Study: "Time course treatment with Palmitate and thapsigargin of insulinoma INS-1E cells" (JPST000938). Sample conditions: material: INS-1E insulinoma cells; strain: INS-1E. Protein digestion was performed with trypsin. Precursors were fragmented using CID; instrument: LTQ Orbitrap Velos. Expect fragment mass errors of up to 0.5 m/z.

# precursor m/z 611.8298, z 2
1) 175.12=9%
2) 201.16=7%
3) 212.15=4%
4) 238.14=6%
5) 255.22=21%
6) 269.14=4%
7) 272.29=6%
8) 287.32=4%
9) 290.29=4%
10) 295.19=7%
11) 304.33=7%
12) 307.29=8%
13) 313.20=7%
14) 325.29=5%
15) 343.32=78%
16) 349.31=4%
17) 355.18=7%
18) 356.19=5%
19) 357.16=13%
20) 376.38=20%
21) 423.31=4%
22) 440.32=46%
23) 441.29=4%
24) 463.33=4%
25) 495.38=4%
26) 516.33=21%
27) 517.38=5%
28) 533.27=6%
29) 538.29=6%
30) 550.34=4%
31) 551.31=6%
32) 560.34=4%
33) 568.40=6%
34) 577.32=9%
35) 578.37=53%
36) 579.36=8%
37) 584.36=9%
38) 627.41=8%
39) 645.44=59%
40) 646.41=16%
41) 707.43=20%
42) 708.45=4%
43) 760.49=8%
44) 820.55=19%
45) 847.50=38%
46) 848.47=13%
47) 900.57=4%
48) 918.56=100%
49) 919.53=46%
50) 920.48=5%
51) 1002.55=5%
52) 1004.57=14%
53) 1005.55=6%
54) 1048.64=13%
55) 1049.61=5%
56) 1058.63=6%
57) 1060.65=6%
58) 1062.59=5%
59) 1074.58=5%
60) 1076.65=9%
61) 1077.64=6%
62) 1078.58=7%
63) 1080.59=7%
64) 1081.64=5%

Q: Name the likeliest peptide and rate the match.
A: [iTRAQ8plex]-ASDELVER (0.99)

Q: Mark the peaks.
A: 175.12 -> y1; 304.33 -> y2; 516.33 -> y4; 645.44 -> y5; 760.49 -> y6; 847.50 -> y7; 376.38 -> b1; 463.33 -> b2; 578.37 -> b3; 707.43 -> b4; 820.55 -> b5; 1048.64 -> b7; 627.41 -> y5-H2O; 560.34 -> b3-H2O; 550.34 -> a3; 517.38 -> y4 isotope; 579.36 -> b3 isotope; 646.41 -> y5 isotope; 708.45 -> b4 isotope; 848.47 -> y7 isotope; 1049.61 -> b7 isotope

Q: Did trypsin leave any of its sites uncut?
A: None present.

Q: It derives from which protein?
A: Sentrin-specific protease 7 (Senp7, D3ZF42, Rattus norvegicus), residues 780 to 787.

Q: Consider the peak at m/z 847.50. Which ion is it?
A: Identity of m/z 847.50: y7 - the last 7 residues (SDELVER), charge 1+.

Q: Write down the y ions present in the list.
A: y1, y2, y4, y5, y6 and y7.